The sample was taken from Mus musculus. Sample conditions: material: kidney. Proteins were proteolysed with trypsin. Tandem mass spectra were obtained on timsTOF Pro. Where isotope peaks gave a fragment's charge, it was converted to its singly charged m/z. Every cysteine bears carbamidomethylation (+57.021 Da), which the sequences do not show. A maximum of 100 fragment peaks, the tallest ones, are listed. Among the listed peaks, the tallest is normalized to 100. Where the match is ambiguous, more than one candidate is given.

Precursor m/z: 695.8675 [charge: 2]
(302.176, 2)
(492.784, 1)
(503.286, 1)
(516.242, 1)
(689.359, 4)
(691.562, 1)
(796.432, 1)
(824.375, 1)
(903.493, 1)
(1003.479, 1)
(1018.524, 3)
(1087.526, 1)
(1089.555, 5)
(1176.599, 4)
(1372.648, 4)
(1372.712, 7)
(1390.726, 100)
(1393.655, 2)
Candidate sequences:
#1 K(+86.04)SADTLWDIQK, 0.90
Mods: hydroxyisobutyrylation on K1
Calculated monoisotopic mass: 1389.7140 Da
Backbone bonds with an ion: 7 of 10
Taxon: Mus musculus
Annotation: 302.176 b(2); 503.286 y(4); 689.359 y(5); 903.493 y(7); 1003.479 b(8); 1018.524 y(8); 1089.555 y(9); 1176.599 y(10); 1390.726 parent